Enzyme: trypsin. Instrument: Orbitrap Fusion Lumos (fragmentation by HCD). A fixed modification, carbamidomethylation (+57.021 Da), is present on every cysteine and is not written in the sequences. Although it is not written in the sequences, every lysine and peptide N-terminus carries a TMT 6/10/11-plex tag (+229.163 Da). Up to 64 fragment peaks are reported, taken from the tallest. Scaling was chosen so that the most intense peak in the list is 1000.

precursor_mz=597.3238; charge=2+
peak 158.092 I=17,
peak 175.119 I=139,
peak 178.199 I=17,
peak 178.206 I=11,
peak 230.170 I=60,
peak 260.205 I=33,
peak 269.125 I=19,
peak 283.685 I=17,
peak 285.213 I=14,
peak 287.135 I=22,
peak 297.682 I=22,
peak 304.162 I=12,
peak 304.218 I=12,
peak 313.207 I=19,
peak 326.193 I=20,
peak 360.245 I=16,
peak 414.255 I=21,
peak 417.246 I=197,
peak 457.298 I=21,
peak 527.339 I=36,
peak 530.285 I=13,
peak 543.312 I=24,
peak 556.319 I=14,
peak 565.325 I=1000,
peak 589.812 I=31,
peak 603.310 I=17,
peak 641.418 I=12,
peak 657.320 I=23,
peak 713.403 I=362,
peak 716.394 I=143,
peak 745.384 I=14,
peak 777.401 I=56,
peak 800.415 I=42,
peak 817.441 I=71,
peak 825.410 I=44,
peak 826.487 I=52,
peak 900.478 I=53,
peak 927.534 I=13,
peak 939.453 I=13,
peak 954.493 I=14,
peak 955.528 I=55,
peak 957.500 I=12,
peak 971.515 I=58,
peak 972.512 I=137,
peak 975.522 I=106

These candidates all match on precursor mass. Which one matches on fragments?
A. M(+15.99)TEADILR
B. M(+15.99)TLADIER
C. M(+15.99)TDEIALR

Candidate B, M(+15.99)TLADIER.

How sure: confident
Marked peaks: 158.092 (y1-NH3), 175.119 (y1), 230.170 (whole tag), 287.135 (y2-NH3), 304.162 (y2), 414.255 (b2-CH4SO), 417.246 (y3), 527.339 (b3-CH4SO), 565.325 (p-CH4SO 2+), 603.310 (y5), 713.403 (b5-CH4SO), 716.394 (y6), 777.401 (b5), 800.415 (y7-NH3), 817.441 (y7), 826.487 (b6-CH4SO), 955.528 (b7-CH4SO)